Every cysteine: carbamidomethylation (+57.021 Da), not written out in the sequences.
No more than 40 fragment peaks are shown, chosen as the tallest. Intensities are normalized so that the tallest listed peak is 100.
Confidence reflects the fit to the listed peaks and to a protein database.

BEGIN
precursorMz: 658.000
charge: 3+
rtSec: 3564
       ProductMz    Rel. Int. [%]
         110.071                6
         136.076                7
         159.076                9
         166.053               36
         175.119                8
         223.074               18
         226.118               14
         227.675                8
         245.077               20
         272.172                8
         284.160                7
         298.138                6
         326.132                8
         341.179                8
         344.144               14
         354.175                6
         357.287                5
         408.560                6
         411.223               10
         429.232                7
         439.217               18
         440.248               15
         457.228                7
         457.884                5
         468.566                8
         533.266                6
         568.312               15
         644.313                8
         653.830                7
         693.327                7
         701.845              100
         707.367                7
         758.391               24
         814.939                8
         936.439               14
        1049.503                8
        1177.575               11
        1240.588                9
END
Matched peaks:
| m/z | ion |
|---|---|
| 701.85 | y11²⁺ |
| 758.39 | y12²⁺ |
| 245.08 | b2 |
| 439.22 | b4-H2O |
| 936.44 | y7 |
| 344.14 | b3 |
| 226.12 | internal PQ |
| 1177.58 | y9 |
| 175.12 | y1 |
| 326.13 | b3-H2O |
| 644.31 | y10-H2O²⁺ |
| 272.17 | y2 |
| 814.94 | y13²⁺ |
| 707.37 | y5 |
| 457.23 | b4 |
| 429.23 | a4 |
| 693.33 | y11-NH3²⁺ |
| 354.18 | internal PQQ |
Leading candidate: EDVLLPQQLNDFCKPR, probability 0.99
Mods: only the fixed ones; Calculated monoisotopic mass: 1970.9884 Da; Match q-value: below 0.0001; From protein: Secretion-regulating guanine nucleotide exchange factor (SERGEF, Q9UGK8); Position in protein: 34-49; Neutral mass: 1970.978 Da; Residues whose order the peaks leave open: E1-D2, P6-Q7, Q8-L9, N10-D11, F12-K14

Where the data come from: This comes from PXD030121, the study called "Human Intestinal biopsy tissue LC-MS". The sample was prepared from Homo sapiens. Conditions of this sample: material: colon biopsy tissue; clinical group: severe ulcerative colitis; treatment: none (no infliximab history). The digestion used trypsin. Peptides were fragmented with HCD and the spectra were recorded on Orbitrap Exploris 480.